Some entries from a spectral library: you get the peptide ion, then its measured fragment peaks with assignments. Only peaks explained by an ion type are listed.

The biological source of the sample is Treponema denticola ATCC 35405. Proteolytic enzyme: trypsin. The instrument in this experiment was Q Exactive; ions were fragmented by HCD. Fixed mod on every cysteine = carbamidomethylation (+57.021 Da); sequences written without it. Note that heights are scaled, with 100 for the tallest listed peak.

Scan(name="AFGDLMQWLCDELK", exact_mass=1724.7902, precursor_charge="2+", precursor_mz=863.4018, data={120.0811: (100, "imm(F)"), 129.1024: (24, "y1-H2O"), 130.0863: (8, "y1-NH3"), 147.1130: (17, "y1"), 191.1181: (76, "a2"), 219.1129: (37, "b2"), 260.1066: (15, "internal MQ"), 260.1978: (17, "y2"), 276.0650: (13, "internal CD"), 276.1339: (10, "b3"), 286.1400: (21, "internal GDL"), 320.1243: (33, "internal FGD"), 371.2296: (12, "y3-H2O"), 389.1486: (10, "internal LCD"), 389.2379: (8, "y3"), 391.1613: (29, "b4"), 405.1078: (35, "internal CDE"), 446.1857: (10, "internal MQW"), 504.2629: (15, "y4"), 518.1914: (16, "internal LCDE"), 664.2977: (38, "y5"), 777.3818: (30, "y6"), 963.4641: (25, "y7"), 1074.4944: (19, "y8-NH3"), 1091.5192: (7, "y8")})
Match probability: 0.99

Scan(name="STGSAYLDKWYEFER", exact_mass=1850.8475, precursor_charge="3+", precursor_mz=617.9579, data={120.0810: (22, "imm(F)"), 131.0813: (6, "internal TG-CO"), 136.0759: (100, "imm(Y)"), 159.0770: (7, "internal TG"), 159.0920: (19, "imm(W)"), 161.0923: (41, "a2"), 171.0767: (25, "b2-H2O"), 175.1193: (40, "y1"), 189.0873: (28, "b2"), 198.0876: (31, "internal GSA-H2O"), 207.1130: (16, "internal AY-CO"), 216.0980: (11, "internal GSA"), 226.1189: (19, "y3²⁺"), 228.0980: (18, "b3-H2O"), 235.1076: (10, "internal AY"), 244.1290: (15, "internal DK"), 277.1199: (7, "internal EF"), 287.1345: (7, "y2-NH3"), 322.1413: (6, "internal SAY"), 434.2057: (7, "y3-NH3"), 451.2308: (22, "y3"), 529.2576: (7, "y7²⁺"), 580.2732: (21, "y4"), 743.3360: (54, "y5"), 929.4161: (60, "y6"), 1057.5114: (31, "y7"), 1172.5369: (32, "y8"), 1285.6188: (17, "y9")})
Match probability: 0.99

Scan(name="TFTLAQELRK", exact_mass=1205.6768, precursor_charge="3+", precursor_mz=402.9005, data={120.0811: (73, "imm(F)"), 129.1024: (16, "y1-H2O"), 130.0866: (9, "y1-NH3"), 147.1130: (11, "y1"), 187.1444: (91, "internal TL-CO"), 197.1285: (9, "internal TL-H2O"), 200.1034: (7, "internal AQ"), 215.1391: (23, "internal TL"), 221.1288: (100, "a2"), 231.1134: (9, "b2-H2O"), 249.1239: (9, "b2"), 286.1888: (5, "y2-NH3"), 303.2134: (6, "y2"), 328.6898: (10, "y5-NH3²⁺"), 372.7229: (8, "y6²⁺"), 416.2981: (20, "y3"), 429.2623: (5, "y7²⁺"), 545.3480: (17, "y4"), 656.3753: (9, "y5-NH3"), 673.3994: (20, "y5"), 727.4104: (9, "y6-NH3"), 744.4373: (62, "y6"), 857.5182: (7, "y7")})
Match probability: 0.99

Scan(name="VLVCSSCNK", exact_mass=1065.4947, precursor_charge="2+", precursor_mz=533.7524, data={129.1022: (100, "y1-H2O"), 130.0862: (21, "y1-NH3"), 133.0430: (12, "imm(C(cam))"), 147.1128: (26, "y1"), 185.1647: (56, "a2"), 213.1596: (31, "b2"), 244.1291: (14, "y2-NH3"), 261.1554: (9, "y2"), 421.1870: (9, "y3"), 508.2152: (11, "y4"), 595.2492: (17, "y5"), 755.2799: (25, "y6"), 854.3469: (14, "y7")})
Match probability: 0.90

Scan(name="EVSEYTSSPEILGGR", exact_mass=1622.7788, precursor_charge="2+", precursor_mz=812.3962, data={136.0758: (59, "imm(Y)"), 171.0768: (10, "internal TS-H2O"), 175.1191: (18, "y1"), 189.0874: (14, "internal TS"), 199.0716: (36, "internal SE-H2O"), 201.1235: (77, "a2"), 211.1081: (19, "b2-H2O"), 217.0821: (57, "internal SE"), 227.1027: (17, "internal PE"), 229.1181: (29, "b2"), 247.1082: (9, "internal YT-H2O"), 265.1182: (20, "internal YT"), 289.1617: (28, "y3"), 298.1399: (31, "b3-H2O"), 316.1520: (9, "b3"), 340.1876: (13, "internal PEI"), 380.1462: (14, "internal SEY"), 402.2460: (28, "y4"), 427.1812: (18, "b4-H2O"), 515.3304: (27, "y5"), 741.4261: (83, "y7"), 828.4579: (49, "y8"), 915.4910: (79, "y9"), 1016.5378: (100, "y10"), 1179.6000: (57, "y11"), 1308.6418: (15, "y12"), 1395.6770: (32, "y13")})
Match probability: 0.99